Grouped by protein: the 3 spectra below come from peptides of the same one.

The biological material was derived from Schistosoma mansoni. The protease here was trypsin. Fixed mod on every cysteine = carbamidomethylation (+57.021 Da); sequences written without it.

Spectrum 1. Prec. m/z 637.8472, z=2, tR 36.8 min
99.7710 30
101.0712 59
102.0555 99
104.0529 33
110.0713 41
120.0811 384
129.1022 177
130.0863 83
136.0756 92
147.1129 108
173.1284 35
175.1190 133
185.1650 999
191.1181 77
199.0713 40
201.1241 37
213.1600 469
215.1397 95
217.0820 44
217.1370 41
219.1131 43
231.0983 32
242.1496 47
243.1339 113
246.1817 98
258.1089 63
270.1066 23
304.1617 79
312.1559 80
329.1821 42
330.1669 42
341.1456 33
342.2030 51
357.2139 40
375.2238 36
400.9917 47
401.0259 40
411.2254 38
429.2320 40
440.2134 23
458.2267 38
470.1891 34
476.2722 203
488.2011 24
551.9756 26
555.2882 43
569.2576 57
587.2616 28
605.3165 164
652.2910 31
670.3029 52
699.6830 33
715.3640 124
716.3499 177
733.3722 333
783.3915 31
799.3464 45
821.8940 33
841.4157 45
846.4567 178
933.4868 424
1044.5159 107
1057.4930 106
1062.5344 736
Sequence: VLESIQETEVK (secure)
Fragment assignments: 147.1129 y1, 246.1817 y2, 375.2238 y3, 476.2722 y4, 605.3165 y5, 733.3722 y6, 846.4567 y7, 933.4868 y8, 1062.5344 y9, 213.1600 b2, 342.2030 b3, 429.2320 b4, 129.1022 y1-18, 130.0863 y1-17, 357.2139 y3-18, 715.3640 y6-18, 716.3499 y6-17, 1044.5159 y9-18, 411.2254 b4-18, 185.1650 a2, 173.1284 int. SI-28, 199.0713 int. ES-18, 201.1241 int. SI, 215.1397 int. LE-28, 217.0820 int. ES, 231.0983 int. ET, 242.1496 int. IQ, 243.1339 int. LE, 258.1089 int. QE, 312.1559 int. LES-18, 329.1821 int. SIQ, 330.1669 int. LES, 458.2267 int. ESIQ, 488.2011 int. QETE, 101.0712 immonium Q, 102.0555 immonium E

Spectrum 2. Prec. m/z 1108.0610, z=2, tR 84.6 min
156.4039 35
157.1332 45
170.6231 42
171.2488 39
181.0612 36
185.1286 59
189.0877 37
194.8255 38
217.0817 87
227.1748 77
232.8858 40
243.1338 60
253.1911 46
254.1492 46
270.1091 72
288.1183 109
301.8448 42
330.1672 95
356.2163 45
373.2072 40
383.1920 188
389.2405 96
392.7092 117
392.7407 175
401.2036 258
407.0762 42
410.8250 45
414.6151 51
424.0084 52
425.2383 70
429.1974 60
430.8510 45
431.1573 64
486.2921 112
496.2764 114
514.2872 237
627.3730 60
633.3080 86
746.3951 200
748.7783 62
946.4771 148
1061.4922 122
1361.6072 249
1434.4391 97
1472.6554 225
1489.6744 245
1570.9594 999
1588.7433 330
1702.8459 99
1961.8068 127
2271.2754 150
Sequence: LASEILVQNWDEALEDLEK (secure)
Fragment assignments: 389.2405 y3, 633.3080 y5, 746.3951 y6, 946.4771 y8, 1061.4922 y9, 1361.6072 y11, 1489.6744 y12, 1588.7433 y13, 185.1286 b2, 401.2036 b4, 514.2872 b5, 627.3730 b6, 1472.6554 y12-17, 254.1492 b3-18, 383.1920 b4-18, 496.2764 b5-18, 157.1332 a2, 373.2072 a4, 486.2921 a5, 189.0877 int. SE-28, 217.0817 int. SE, 227.1748 int. IL, 243.1338 int. EI, 270.1091 int. ASE-18, 288.1183 int. ASE, 330.1672 int. SEI, 356.2163 int. EIL, 429.1974 int. DEAL, 431.1573 int. WDE

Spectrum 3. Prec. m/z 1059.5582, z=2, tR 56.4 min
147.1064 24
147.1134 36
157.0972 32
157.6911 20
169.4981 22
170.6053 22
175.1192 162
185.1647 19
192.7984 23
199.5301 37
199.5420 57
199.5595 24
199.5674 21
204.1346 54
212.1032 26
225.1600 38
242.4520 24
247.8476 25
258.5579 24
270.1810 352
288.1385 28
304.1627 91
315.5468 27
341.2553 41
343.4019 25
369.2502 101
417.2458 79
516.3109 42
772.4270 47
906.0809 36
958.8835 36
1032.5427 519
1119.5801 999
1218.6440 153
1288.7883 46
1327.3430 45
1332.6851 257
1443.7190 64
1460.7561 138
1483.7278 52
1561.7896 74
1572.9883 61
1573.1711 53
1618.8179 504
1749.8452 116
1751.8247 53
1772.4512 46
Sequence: GVIVMGTQNVSPYQQVIER (secure)
Fragment assignments: 175.1192 y1, 304.1627 y2, 417.2458 y3, 516.3109 y4, 772.4270 y6, 1032.5427 y8, 1119.5801 y9, 1218.6440 y10, 1332.6851 y11, 1460.7561 y12, 1561.7896 y13, 1618.8179 y14, 1749.8452 y15, 157.0972 b2, 270.1810 b3, 369.2502 b4, 1443.7190 y12-17, 341.2553 a4, 288.1385 int. VMG

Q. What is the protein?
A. Eukaryotic translation initiation factor 3 subunit E (A0A3Q0KTK9).

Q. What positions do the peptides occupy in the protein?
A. VLESIQETEVK (77-87), LASEILVQNWDEALEDLEK (172-190), GVIVMGTQNVSPYQQVIER (392-410).

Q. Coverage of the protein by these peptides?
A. They cover 11% of the protein, 49 of its 444 residues.